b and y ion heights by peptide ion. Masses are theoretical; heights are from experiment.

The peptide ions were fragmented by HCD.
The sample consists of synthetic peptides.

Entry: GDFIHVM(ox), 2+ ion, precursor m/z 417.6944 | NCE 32
166.05  310 "y1" / 173.06  290 "b2" / 265.12  490 "y2" / 320.12  60 "b3" / 331.67  120 "y5²⁺" / 402.18  1000 "y3" /
515.26  630 "y4" / 570.27  20 "b5" / 662.33  300 "y5"

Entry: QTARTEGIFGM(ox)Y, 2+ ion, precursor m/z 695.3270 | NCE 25
182.08  110 "y1" / 230.11  60 "b2" / 329.12  390 "y2" / 386.14  440 "y3" / 429.23  50 "b8²⁺" / 457.25  40 "b4" /
502.76  70 "b9²⁺" / 531.27  500 "b10²⁺" / 533.21  580 "y4" / 558.30  20 "b5" / 604.79  260 "b11²⁺" / 646.29  40 "y5" /
687.34  170 "b6" / 703.31  50 "y6" / 744.36  90 "b7" / 832.35  20 "y7" / 857.45  1000 "b8" / 933.40  20 "y8" /
1004.52  780 "b9" / 1061.54  440 "b10" / 1089.50  30 "y9" / 1160.54  120 "y10" / 1208.57  100 "b11" / 1261.59  20 "y11"

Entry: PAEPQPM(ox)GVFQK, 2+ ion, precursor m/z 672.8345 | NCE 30
147.11  90 "y1" / 169.10  690 "b2" / 275.17  50 "y2" / 298.14  960 "b3" / 395.19  40 "b4" / 411.71  70 "y7²⁺" /
422.24  160 "y3" / 523.25  170 "b5" / 524.27  390 "y9²⁺" / 578.33  100 "y5" / 588.79  30 "y10²⁺" / 725.37  20 "y6" /
822.42  850 "y7" / 824.36  10 "b8" / 923.43  60 "b9" / 950.48  20 "y8" / 1047.53  1000 "y9" / 1070.50  30 "b10" /
1176.57  90 "y10" / 1198.56  20 "b11" / 1247.61  100 "y11"

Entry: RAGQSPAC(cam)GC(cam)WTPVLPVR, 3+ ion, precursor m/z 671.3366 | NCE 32
175.12  320 "y1" / 186.12  40 "y3²⁺" / 274.19  20 "y2" / 334.68  20 "b7²⁺" / 340.73  150 "y6²⁺" / 371.24  200 "y3" /
391.25  30 "y7²⁺" / 413.23  50 "b4" / 414.69  40 "b8²⁺" / 443.20  30 "b9²⁺" / 484.32  170 "y4" / 500.26  140 "b5" /
523.22  50 "b10²⁺" / 583.39  90 "y5" / 666.78  20 "b12²⁺" / 668.35  180 "b7" / 680.45  1000 "y6" / 781.49  240 "y7" /
800.39  40 "y14²⁺" / 885.40  130 "b9" / 928.45  30 "y17²⁺" / 967.57  130 "y8" / 1045.43  160 "b10" / 1127.60  40 "y9" /
1184.62  50 "y10" / 1231.51  30 "b11" / 1332.56  70 "b12"

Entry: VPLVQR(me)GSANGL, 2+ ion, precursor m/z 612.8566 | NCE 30
132.10  30 "y1" / 189.12  90 "y2" / 197.13  200 "b2" / 303.17  50 "y3" / 310.21  210 "b3" / 409.28  60 "b4" /
426.26  20 "b8²⁺" / 461.78  30 "b9²⁺" / 518.26  10 "y6" / 518.80  110 "b10²⁺" / 537.34  20 "b5" / 547.31  70 "b11²⁺" /
563.32  1000 "y11²⁺" / 688.37  70 "y7" / 707.46  30 "b6" / 764.48  10 "b7" / 816.43  300 "y8" / 851.51  40 "b8" /
915.50  420 "y9" / 922.55  110 "b9" / 1028.58  440 "y10" / 1036.59  60 "b10" / 1093.61  30 "b11" / 1125.64  210 "y11"

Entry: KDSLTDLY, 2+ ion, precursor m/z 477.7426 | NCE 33
182.08  1000 "y1" / 244.13  130 "b2" / 295.17  60 "y2" / 444.25  70 "b4" / 545.29  60 "b5" / 660.32  800 "b6" /
773.40  280 "b7"

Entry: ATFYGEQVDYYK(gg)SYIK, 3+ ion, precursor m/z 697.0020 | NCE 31
147.11  310 "y1" / 173.09  460 "b2" / 260.20  140 "y2" / 320.16  100 "b3" / 423.26  100 "y3" / 458.25  90 "y6²⁺" /
510.29  460 "y4" / 539.78  90 "y7²⁺" / 597.30  70 "y8²⁺" / 669.29  50 "b6" / 710.86  80 "y10²⁺" / 752.43  520 "y5" /
775.38  70 "y11²⁺" / 797.35  60 "b7" / 803.89  370 "y12²⁺" / 885.42  460 "y13²⁺" / 915.49  670 "y6" / 958.96  170 "y14²⁺" /
1078.56  410 "y7" / 1193.58  1000 "y8" / 1292.65  390 "y9" / 1420.71  110 "y10"

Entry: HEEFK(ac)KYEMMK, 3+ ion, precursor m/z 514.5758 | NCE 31
147.11  690 "y1" / 267.11  610 "b2" / 278.15  330 "y2" / 351.15  20 "y5²⁺" / 357.17  10 "b5²⁺" / 396.15  250 "b3" /
409.19  290 "y3" / 415.20  130 "y6²⁺" / 421.21  60 "b6²⁺" / 500.25  120 "y7²⁺" / 502.75  270 "b7²⁺" / 538.24  320 "y4" /
543.22  310 "b4" / 567.27  570 "b8²⁺" / 573.79  230 "y8²⁺" / 632.79  470 "b9²⁺" / 638.31  170 "y9²⁺" / 698.31  140 "b10²⁺" /
701.30  1000 "y5" / 702.83  400 "y10²⁺" / 713.33  900 "b5" / 829.39  460 "y6" / 841.42  130 "b6" / 999.50  70 "y7" /
1133.53  50 "b8" / 1146.57  20 "y8" / 1264.57  20 "b9"

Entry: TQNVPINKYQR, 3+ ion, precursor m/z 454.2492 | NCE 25
175.12  20 "y1" / 230.11  270 "b2" / 297.67  20 "y4²⁺" / 303.18  20 "y2" / 344.16  50 "b3" / 354.69  30 "y5²⁺" /
411.24  20 "y6²⁺" / 443.22  50 "b4" / 448.25  70 "b8²⁺" / 459.76  1000 "y7²⁺" / 466.24  80 "y3" / 509.30  150 "y8²⁺" /
540.28  20 "b5" / 566.32  530 "y9²⁺" / 594.34  40 "y4" / 630.35  80 "y10²⁺" / 708.38  90 "y5" / 821.46  20 "y6" /
918.52  210 "y7"